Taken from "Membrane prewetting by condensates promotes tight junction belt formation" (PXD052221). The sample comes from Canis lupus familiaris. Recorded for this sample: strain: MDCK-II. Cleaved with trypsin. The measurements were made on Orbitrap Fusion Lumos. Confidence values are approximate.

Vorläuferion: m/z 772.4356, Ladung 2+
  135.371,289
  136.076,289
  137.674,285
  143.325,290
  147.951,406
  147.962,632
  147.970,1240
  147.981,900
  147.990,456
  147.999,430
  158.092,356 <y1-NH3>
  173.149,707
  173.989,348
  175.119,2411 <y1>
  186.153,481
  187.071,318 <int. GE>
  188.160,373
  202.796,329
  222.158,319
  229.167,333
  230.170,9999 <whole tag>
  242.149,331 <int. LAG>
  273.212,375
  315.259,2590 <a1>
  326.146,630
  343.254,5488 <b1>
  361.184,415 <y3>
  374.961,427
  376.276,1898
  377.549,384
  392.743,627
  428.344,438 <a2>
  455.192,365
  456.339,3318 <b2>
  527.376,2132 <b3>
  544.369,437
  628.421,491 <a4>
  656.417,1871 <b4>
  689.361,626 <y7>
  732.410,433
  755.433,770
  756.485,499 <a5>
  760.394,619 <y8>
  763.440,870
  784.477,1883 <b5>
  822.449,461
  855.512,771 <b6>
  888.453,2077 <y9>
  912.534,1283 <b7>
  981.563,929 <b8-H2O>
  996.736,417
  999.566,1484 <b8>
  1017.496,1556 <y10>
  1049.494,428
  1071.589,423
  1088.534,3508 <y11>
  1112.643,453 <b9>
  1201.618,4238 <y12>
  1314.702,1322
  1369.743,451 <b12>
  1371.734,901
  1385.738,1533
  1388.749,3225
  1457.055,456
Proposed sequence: [+229.1629]-LLAEQAGSLAGER - 0.99
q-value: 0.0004; Neutral mass: 1542.857 Da; Residues the ladder does not order: G11-E12